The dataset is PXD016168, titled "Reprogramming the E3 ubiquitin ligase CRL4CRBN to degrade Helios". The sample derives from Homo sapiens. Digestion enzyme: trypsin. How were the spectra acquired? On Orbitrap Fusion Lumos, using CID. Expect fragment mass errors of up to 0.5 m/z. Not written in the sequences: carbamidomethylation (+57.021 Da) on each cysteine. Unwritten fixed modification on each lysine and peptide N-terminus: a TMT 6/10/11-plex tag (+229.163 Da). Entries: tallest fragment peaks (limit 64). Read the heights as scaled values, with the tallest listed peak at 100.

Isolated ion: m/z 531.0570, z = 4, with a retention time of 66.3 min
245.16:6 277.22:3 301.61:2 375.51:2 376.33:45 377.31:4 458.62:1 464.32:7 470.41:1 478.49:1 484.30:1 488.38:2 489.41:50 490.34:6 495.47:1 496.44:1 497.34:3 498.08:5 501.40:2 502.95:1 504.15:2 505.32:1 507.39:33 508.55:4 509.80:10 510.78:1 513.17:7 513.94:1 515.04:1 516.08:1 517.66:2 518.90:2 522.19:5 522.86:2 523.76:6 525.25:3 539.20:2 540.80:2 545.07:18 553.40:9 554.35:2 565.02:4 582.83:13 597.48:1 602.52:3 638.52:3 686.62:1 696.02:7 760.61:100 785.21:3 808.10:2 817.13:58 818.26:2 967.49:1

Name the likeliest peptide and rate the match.
AHDPSVRPSVDEILK, firm, 99%

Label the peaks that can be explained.
  245.16 y2++
  277.22 b3++
  376.33 y1
  377.31 y1 M+1
  489.41 y2
  490.34 y2 M+1
  507.39 b12+++
  525.25 a3
  545.07 b13+++ or b8++
  553.40 b3
  554.35 b3 M+1
  582.83 b14+++
  602.52 y3
  638.52 b10++
  696.02 b11++
  760.61 b12++
  785.21 y12++
  817.13 b13++